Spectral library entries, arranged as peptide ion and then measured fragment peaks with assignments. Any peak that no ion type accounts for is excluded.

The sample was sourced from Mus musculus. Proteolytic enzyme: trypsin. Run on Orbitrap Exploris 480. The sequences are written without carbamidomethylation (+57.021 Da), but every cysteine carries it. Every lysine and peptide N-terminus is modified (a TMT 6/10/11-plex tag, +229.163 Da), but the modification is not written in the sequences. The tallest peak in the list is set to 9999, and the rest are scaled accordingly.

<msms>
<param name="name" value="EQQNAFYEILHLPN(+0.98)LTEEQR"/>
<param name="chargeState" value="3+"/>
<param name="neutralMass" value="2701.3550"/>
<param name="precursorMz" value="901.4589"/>
<m_z>110.071 120.081 136.076 175.119 223.155 230.170 251.150 293.113 303.178 364.234 432.220 487.272 615.329 729.373 772.416 775.395 800.411 890.423 919.481 947.479 969.471 970.454 987.477 1100.560 1110.542 1211.590 1222.554 1237.622 1239.586 1350.713 1352.673 1465.751</m_z>
<RelativeIntensity>6342 2259 2895 796 1334 726 1454 1110 1304 447 554 533 839 3396 644 3152 8437 840 633 7094 422 721 9999 2435 2839 718 448 2541 7489 1090 2971 2134</RelativeIntensity>
<assignment>"immonium H" "immonium F" "immonium Y" "y1+" "internal-LH-CO" "whole tag" "internal-LH" "internal-YE" "y2+" "internal-ILH" "y3+" "b2+" "b3+" "b4+" "a5+" "y6+" "b5+" "y7+" "a6+" "b6+" "y8-H2O+" "y8-NH3+" "y8+" "y9+" "b7+" "a8+" "b8-NH3+" "y10+" "b8+" "y11+" "b9+" "b10+"</assignment>
</msms>
Match confidence: 98%

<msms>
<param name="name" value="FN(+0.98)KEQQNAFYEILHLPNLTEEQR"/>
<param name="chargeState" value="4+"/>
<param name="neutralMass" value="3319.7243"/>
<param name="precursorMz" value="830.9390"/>
<m_z>110.071 120.081 136.076 175.119 212.103 223.155 230.170 251.150 303.177 492.265 662.310 889.438 929.974 969.467 978.567 986.495 987.019 1099.576 1106.623 1234.692 1236.632 1348.731 1391.770 1419.774 1538.839 1566.835 1701.898 1729.896 1830.942 1841.912 1858.939</m_z>
<RelativeIntensity>3737 415 580 296 390 459 315 465 529 1214 309 410 722 396 276 7695 906 1102 359 658 790 1525 698 4594 947 4619 762 2815 1115 442 9999</RelativeIntensity>
<assignment>"immonium H" "immonium F" "immonium Y" "y1+" "internal-PN" "internal-LH-CO" "whole tag" "internal-LH" "y2+" "b2+" "y5+" "y7+" "b11++" "y8-NH3+" "b4+" "y8+" "y16++" "y9+" "b5+" "b6+" "y10+" "b7+" "a8+" "b8+" "a9+" "b9+" "a10+" "b10+" "a11+" "b11-NH3+" "b11+"</assignment>
</msms>
Match confidence: 98%